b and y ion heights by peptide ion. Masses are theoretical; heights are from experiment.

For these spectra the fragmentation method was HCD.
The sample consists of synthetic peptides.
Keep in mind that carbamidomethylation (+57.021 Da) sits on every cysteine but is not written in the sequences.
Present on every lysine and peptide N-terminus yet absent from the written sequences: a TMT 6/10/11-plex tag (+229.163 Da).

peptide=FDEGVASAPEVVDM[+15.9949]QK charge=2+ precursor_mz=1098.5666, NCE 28
m/z:376.276; h:26; annotation:y1
m/z:377.239; h:20; annotation:b1
m/z:492.266; h:81; annotation:b2
m/z:504.334; h:14; annotation:y2
m/z:621.308; h:45; annotation:b3
m/z:651.370; h:66; annotation:y3
m/z:678.330; h:20; annotation:b4
m/z:766.397; h:25; annotation:y4
m/z:777.398; h:73; annotation:b5
m/z:848.435; h:65; annotation:b6
m/z:865.465; h:14; annotation:y5
m/z:935.467; h:53; annotation:b7
m/z:964.534; h:13; annotation:y6
m/z:1006.504; h:100; annotation:b8
m/z:1190.629; h:72; annotation:y8
m/z:1232.600; h:15; annotation:b10
m/z:1261.666; h:21; annotation:y9
m/z:1331.668; h:16; annotation:b11
m/z:1348.698; h:19; annotation:y10
m/z:1419.735; h:22; annotation:y11
m/z:1430.736; h:13; annotation:b12
m/z:1545.763; h:31; annotation:b13
m/z:1575.825; h:8; annotation:y13

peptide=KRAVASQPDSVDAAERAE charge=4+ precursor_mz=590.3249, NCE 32
m/z:148.060; h:5; annotation:y1
m/z:219.098; h:3; annotation:y2
m/z:288.143; h:1; annotation:y5++
m/z:323.661; h:2; annotation:y6++
m/z:357.906; h:1; annotation:b6+++
m/z:375.199; h:8; annotation:y3
m/z:381.175; h:2; annotation:y7++
m/z:400.592; h:30; annotation:b7+++
m/z:432.943; h:2; annotation:b8+++
m/z:457.321; h:1; annotation:b4++
m/z:471.286; h:78; annotation:b9+++
m/z:492.840; h:2; annotation:b5++
m/z:500.296; h:37; annotation:b10+++
m/z:504.241; h:20; annotation:y4
m/z:533.319; h:2; annotation:b11+++
m/z:536.356; h:10; annotation:b6++
m/z:571.661; h:34; annotation:b12+++
m/z:575.278; h:42; annotation:y5
m/z:580.265; h:6; annotation:y11++
m/z:591.290; h:5; annotation:y17+++
m/z:595.340; h:2; annotation:b13+++
m/z:600.385; h:100; annotation:b7++
m/z:646.315; h:43; annotation:y6
m/z:706.425; h:39; annotation:b9++
m/z:714.067; h:1; annotation:b16+++
m/z:749.941; h:41; annotation:b10++
m/z:761.342; h:83; annotation:y7
m/z:799.475; h:4; annotation:b11++
m/z:856.988; h:8; annotation:b12++
m/z:860.411; h:9; annotation:y8
m/z:947.443; h:13; annotation:y9
m/z:1062.470; h:3; annotation:y10
m/z:1159.523; h:3; annotation:y11

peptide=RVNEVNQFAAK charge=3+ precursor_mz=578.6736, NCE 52
m/z:193.639; h:22; annotation:b1++
m/z:243.174; h:3; annotation:b2++
m/z:300.195; h:33; annotation:b3++
m/z:364.716; h:80; annotation:b4++
m/z:376.276; h:100; annotation:y1
m/z:386.271; h:30; annotation:b1
m/z:414.250; h:17; annotation:b5++
m/z:447.313; h:90; annotation:y2
m/z:471.272; h:36; annotation:b6++
m/z:485.340; h:9; annotation:b2
m/z:518.350; h:70; annotation:y3
m/z:535.301; h:8; annotation:b7++
m/z:599.383; h:19; annotation:b3
m/z:665.418; h:14; annotation:y4
m/z:728.425; h:33; annotation:b4
m/z:793.477; h:2; annotation:y5
m/z:827.494; h:7; annotation:b5
m/z:941.537; h:18; annotation:b6
m/z:1069.595; h:2; annotation:b7

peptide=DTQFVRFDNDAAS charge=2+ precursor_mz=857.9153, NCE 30
m/z:177.087; h:1; annotation:y2
m/z:345.197; h:21; annotation:b1
m/z:446.245; h:4; annotation:b2
m/z:488.774; h:6; annotation:b6++
m/z:562.309; h:2; annotation:b7++
m/z:574.303; h:6; annotation:b3
m/z:619.822; h:57; annotation:b8++
m/z:676.843; h:5; annotation:b9++
m/z:721.372; h:6; annotation:b4
m/z:734.357; h:100; annotation:b10++
m/z:769.875; h:26; annotation:b11++
m/z:805.394; h:42; annotation:b12++
m/z:820.440; h:10; annotation:b5
m/z:895.390; h:3; annotation:y8
m/z:994.459; h:2; annotation:y9
m/z:1141.527; h:2; annotation:y10
m/z:1238.637; h:1; annotation:b8
m/z:1269.586; h:2; annotation:y11
m/z:1370.634; h:7; annotation:y12

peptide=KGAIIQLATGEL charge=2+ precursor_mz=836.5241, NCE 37
m/z:132.102; h:1; annotation:y1
m/z:318.166; h:1; annotation:y3
m/z:419.214; h:1; annotation:y4
m/z:535.360; h:100; annotation:b6++
m/z:587.428; h:3; annotation:b1
m/z:591.902; h:39; annotation:b7++
m/z:627.421; h:23; annotation:b8++
m/z:644.450; h:2; annotation:b2
m/z:677.945; h:4; annotation:b9++
m/z:706.456; h:3; annotation:b10++
m/z:715.487; h:8; annotation:b3
m/z:770.977; h:2; annotation:b11++
m/z:828.571; h:11; annotation:b4
m/z:941.655; h:10; annotation:b5
m/z:1069.713; h:11; annotation:b6
m/z:1182.797; h:4; annotation:b7
m/z:1253.835; h:2; annotation:b8

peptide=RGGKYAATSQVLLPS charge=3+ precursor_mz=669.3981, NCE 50
m/z:203.103; h:100; annotation:y2
m/z:316.187; h:2; annotation:y3
m/z:386.271; h:8; annotation:b1
m/z:429.290; h:3; annotation:b4++
m/z:500.314; h:2; annotation:b3
m/z:510.821; h:6; annotation:b5++
m/z:546.340; h:16; annotation:b6++
m/z:581.858; h:17; annotation:b7++
m/z:632.382; h:17; annotation:b8++
m/z:675.898; h:25; annotation:b9++
m/z:739.928; h:20; annotation:b10++
m/z:1162.710; h:1; annotation:b7
m/z:1350.789; h:2; annotation:b9

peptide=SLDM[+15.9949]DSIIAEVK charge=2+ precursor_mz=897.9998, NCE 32
m/z:317.202; h:29; annotation:b1
m/z:376.276; h:82; annotation:y1
m/z:430.286; h:23; annotation:b2
m/z:475.344; h:59; annotation:y2
m/z:545.313; h:100; annotation:b3
m/z:604.387; h:30; annotation:y3
m/z:675.424; h:53; annotation:y4
m/z:692.349; h:5; annotation:b4
m/z:788.508; h:40; annotation:y5
m/z:807.376; h:26; annotation:b5
m/z:894.408; h:10; annotation:b6
m/z:901.592; h:13; annotation:y6
m/z:988.624; h:56; annotation:y7
m/z:1007.492; h:18; annotation:b7
m/z:1103.651; h:15; annotation:y8
m/z:1120.576; h:15; annotation:b8
m/z:1191.613; h:9; annotation:b9
m/z:1250.686; h:14; annotation:y9
m/z:1320.655; h:15; annotation:b10
m/z:1365.713; h:5; annotation:y10
m/z:1419.724; h:10; annotation:b11
m/z:1478.797; h:3; annotation:y11

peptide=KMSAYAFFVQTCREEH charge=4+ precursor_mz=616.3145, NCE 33
m/z:156.077; h:46; annotation:y1
m/z:285.119; h:3; annotation:y2
m/z:294.218; h:3; annotation:b1++
m/z:359.738; h:1; annotation:b2++
m/z:403.254; h:4; annotation:b3++
m/z:416.174; h:3; annotation:y6++
m/z:438.772; h:12; annotation:b4++
m/z:480.204; h:4; annotation:y7++
m/z:520.304; h:31; annotation:b5++
m/z:529.738; h:4; annotation:y8++
m/z:555.823; h:93; annotation:b6++
m/z:570.263; h:2; annotation:y4
m/z:587.428; h:1; annotation:b1
m/z:603.272; h:1; annotation:y9++
m/z:629.357; h:100; annotation:b7++
m/z:683.699; h:4; annotation:b13+++
m/z:702.891; h:42; annotation:b8++
m/z:726.713; h:7; annotation:b14+++
m/z:730.294; h:7; annotation:y5
m/z:752.425; h:7; annotation:b9++
m/z:769.727; h:20; annotation:b15+++
m/z:816.455; h:2; annotation:b10++
m/z:831.341; h:19; annotation:y6
m/z:959.400; h:19; annotation:y7
m/z:1058.468; h:7; annotation:y8
m/z:1110.638; h:2; annotation:b6
m/z:1205.537; h:2; annotation:y9
m/z:1257.707; h:2; annotation:b7